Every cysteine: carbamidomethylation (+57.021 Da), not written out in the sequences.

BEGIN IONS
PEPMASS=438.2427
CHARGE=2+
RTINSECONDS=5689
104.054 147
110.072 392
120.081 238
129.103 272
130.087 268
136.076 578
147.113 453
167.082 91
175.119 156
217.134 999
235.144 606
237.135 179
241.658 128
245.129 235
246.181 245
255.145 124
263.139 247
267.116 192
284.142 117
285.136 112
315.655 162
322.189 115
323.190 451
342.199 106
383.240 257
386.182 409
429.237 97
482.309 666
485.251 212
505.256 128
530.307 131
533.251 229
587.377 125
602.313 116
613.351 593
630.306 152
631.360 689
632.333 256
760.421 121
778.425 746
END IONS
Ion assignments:
m/z 147.11: y1 +K
m/z 246.18: y2 +V
m/z 383.24: y3 +H
m/z 530.31: y4 +F
m/z 631.36: y5 +T
m/z 778.43: y6 +F
m/z 245.13: b2 +PF
m/z 630.31: b5 +TFH
m/z 315.66: b5++
m/z 129.10: y1-H2O
m/z 130.09: y1-NH3
m/z 613.35: y5-H2O
m/z 760.42: y6-H2O
m/z 217.13: a2
m/z 602.31: a5
m/z 429.24: prec-H2O++
m/z 237.14: int. HV
m/z 285.14: int. FH
m/z 386.18: int. TFH
m/z 485.25: int. TFHV
m/z 533.25: int. FTFH
m/z 110.07: immonium H
m/z 120.08: immonium F
Call: PFTFHVK
Match confidence: confident
Molecular formula: C44H62N10O9 | Share of listed intensity explained: 63% | Cleavages seen: 6 of 6 | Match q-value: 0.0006 | Neutral mass: 874.471 Da | Peptide ends: one end was not made by the enzyme

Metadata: The origin of the sample is Homo sapiens. Experimental condition: run type: pooled QC; method: Q Exactive HF-X, label-free data-dependent acquisition, unfractionated. For digestion, trypsin was used. Fragmentation | HCD.